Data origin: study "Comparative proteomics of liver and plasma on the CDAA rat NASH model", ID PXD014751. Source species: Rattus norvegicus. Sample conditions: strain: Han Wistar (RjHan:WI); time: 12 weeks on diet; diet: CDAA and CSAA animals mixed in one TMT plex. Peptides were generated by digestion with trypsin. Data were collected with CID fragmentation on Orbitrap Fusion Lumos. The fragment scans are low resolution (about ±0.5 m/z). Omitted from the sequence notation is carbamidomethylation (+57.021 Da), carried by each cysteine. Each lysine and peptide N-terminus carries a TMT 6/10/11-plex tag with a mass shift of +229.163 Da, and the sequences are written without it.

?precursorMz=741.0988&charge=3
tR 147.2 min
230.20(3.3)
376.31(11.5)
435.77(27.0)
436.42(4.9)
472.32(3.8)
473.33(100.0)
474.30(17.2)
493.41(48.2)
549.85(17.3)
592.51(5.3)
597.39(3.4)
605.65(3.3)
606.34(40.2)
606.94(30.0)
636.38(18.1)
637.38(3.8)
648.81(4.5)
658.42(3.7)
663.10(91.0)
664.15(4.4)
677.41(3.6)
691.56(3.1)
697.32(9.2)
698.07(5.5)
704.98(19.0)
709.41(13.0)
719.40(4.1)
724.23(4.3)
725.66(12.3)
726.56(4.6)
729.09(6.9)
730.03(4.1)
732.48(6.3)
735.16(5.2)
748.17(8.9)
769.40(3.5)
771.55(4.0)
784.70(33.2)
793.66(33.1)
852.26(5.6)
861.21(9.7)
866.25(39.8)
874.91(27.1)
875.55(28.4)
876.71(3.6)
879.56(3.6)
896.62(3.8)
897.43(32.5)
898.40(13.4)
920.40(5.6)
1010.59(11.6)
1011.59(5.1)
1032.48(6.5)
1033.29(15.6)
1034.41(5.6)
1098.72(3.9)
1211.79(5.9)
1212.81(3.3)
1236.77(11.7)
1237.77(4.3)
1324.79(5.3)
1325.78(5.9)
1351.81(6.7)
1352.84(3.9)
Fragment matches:
- 376.31: y1
- 473.33: y2
- 636.38: y3
- 897.43: y5
- 1010.59: y6
- 1236.77: y8
- 1351.81: y9
- 658.42: b2
- 435.77: b4++
- 493.41: b5++
- 1098.72: b6
- 549.85: b6++
- 1211.79: b7
- 606.34: b7++
- 1324.79: b8
- 663.10: b8++
- 793.66: b10++
- 874.91: b11++
- 719.40: y4-H2O
- 879.56: y5-H2O
- 597.39: b7-H2O++
- 784.70: b10-H2O++
- 866.25: b11-H2O++
- 474.30: y2 M+1
- 637.38: y3 M+1
- 898.40: y5 M+1
- 1011.59: y6 M+1
- 1212.81: b7 M+1
- 1237.77: y8 M+1
- 1352.84: y9 M+1
Likeliest peptide: AKPDDLLICTYPK
P(correct): 99%
Precursor mass error: -2.3 ppm
Intensity explained: 71%
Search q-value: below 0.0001
Measured neutral mass: 2220.275 Da